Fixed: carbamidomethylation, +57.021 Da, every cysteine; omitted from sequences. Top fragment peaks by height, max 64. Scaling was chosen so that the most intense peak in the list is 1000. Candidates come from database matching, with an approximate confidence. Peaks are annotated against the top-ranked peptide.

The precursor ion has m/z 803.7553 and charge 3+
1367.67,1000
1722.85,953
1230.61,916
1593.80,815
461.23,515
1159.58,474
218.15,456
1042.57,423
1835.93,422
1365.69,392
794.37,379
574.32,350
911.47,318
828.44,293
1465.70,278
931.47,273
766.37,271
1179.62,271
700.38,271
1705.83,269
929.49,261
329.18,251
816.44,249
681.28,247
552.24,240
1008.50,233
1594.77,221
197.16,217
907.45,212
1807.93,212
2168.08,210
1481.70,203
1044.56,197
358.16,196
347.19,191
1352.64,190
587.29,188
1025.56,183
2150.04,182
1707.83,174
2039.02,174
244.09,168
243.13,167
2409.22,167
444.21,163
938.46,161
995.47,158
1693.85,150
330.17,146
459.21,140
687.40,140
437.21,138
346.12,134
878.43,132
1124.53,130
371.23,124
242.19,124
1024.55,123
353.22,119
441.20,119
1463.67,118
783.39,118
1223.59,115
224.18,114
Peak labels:
218.15  y2 +AK
347.19  y3 +E
461.23  y4 +N
574.32  y5 +L
687.40  y6 +L
816.44  y7 +E
931.47  y8 +D
1044.56  y9 +L
1159.58  y10 +D
1230.61  y11 +A
1367.67  y12 +H
2039.02  y18
2168.08  y19 +E
242.19  b2 +KL
371.23  b3 +E
700.38  b6 +SEL
828.44  b7 +Q
929.49  b8 +T
1042.57  b9 +L
1179.62  b10 +H
1365.69  b12 +AD
1593.80  b14 +LD
1722.85  b15 +E
1835.93  b16 +L
329.18  y3-H2O
330.17  y3-NH3
444.21  y4-NH3
2150.04  y19-H2O
224.18  b2-H2O
353.22  b3-H2O
911.47  b8-H2O
1024.55  b9-H2O
1705.83  b15-NH3
1807.93  a16
243.13  internal LE
244.09  internal NE
346.12  internal ESE
358.16  internal LDE
437.21  internal LHAD
459.21  internal LESE
Assignment: KLESELQTLHADLDELLNEAK, probability 99%
Chemical formula: C104H173N27O38
Precursor error: +0.2 ppm
Matched intensity: 73%
Backbone bonds with an ion: 16 of 20
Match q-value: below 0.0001
Precursor neutral mass: 2408.244 Da

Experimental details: Experimental condition: organism: Cuerna striata; material: spermatostyles (pooled from several males); extract: SDS-PAGE gel slice, in-gel tryptic digest; fraction: gel slice 2. The digesting enzyme was trypsin. Acquired on Orbitrap Fusion Lumos.